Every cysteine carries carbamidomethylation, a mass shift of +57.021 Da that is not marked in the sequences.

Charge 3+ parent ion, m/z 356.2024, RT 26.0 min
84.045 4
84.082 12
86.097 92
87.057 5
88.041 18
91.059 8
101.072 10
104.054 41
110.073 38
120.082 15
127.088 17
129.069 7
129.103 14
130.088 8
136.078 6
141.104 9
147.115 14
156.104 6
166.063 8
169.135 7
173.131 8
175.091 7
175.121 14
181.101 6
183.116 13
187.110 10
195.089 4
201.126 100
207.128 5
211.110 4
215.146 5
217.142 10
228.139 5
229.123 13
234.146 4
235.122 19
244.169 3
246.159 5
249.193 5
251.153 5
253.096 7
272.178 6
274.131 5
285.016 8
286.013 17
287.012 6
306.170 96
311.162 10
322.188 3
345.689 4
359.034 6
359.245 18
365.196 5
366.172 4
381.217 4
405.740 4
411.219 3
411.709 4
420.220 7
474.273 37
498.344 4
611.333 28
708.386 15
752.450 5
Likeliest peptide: unassigned
Precursor neutral mass: 1065.585 Da

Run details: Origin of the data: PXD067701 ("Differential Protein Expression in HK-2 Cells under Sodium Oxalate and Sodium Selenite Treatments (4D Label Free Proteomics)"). The sample analysed here came from Homo sapiens. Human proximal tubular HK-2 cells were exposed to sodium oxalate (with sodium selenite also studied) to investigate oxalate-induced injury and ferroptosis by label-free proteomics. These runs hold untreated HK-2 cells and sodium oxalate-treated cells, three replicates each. The enzyme used for digestion was trypsin. Which instrument and fragmentation? Q Exactive and HCD.